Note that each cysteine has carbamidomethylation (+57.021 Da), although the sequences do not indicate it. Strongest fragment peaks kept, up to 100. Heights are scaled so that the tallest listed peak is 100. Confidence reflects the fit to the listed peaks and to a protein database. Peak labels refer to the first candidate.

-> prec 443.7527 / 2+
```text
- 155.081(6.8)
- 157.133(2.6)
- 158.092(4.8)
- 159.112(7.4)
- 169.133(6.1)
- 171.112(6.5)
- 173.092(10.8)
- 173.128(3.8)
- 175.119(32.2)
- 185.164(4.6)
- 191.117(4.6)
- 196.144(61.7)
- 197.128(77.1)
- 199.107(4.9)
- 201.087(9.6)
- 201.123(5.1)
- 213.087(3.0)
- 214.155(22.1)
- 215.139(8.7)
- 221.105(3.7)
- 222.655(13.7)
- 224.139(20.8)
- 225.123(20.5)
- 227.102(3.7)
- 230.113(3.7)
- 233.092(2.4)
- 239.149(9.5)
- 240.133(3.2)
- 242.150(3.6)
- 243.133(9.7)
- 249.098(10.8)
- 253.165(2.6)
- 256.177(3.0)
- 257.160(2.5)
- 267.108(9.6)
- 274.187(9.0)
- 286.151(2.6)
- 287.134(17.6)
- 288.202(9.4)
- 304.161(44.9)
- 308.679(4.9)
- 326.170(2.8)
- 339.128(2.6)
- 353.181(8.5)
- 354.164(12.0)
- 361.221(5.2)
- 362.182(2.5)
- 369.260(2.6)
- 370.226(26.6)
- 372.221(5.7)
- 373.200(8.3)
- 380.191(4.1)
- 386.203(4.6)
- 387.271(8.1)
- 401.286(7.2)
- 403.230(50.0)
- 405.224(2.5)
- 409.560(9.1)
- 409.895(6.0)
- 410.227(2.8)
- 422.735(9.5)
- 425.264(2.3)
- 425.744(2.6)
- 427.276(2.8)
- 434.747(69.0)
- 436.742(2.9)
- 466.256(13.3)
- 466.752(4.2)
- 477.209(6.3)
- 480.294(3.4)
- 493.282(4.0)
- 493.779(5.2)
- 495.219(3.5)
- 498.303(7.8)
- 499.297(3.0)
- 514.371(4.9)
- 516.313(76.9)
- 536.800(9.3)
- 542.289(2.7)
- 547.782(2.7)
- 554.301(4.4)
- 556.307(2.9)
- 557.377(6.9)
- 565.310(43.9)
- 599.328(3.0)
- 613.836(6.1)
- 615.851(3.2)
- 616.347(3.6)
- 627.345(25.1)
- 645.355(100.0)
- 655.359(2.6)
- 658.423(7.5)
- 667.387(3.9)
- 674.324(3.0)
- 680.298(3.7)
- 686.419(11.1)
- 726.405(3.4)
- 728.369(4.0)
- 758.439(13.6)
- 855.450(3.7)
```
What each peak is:
ion	m/z
a2	214.155
internal LE-CO	215.139
b2-H2O	224.139
b2-NH3	225.123
b2	242.150
internal LE	243.133
internal VR	256.177
y2-H2O	286.151
y2-NH3	287.134
y2	304.161
b3-H2O	353.181
b3-NH3	354.164
b6-H2O 2+	361.221
internal LVR	369.260
b6 2+	370.226
y3-NH3	386.203
y3	403.230
p-H2O 2+	434.747
y4-H2O	498.303
y4	516.313
y5-H2O	627.345
y5	645.355
y6	758.439
Leading candidate: QLELVRE - 99%
Formula: C38H67N11O13
Calculated monoisotopic mass: 885.4920 Da
Error: -1.3 ppm
Matched intensity: 48%
Bonds covered: 6 of 6
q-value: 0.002
Neutral mass: 885.491 Da
Order not shown by the fragments: none

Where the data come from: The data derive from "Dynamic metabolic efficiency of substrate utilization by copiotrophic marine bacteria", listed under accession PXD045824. Species in the dataset: Alteromonas macleodii and Ruegeria pomeroyi DSS-3. Conditions of this sample: strain: DSS-3; material: cells; medium: acetate. Protease for the digest: trypsin. The instrument in this experiment was Orbitrap Fusion.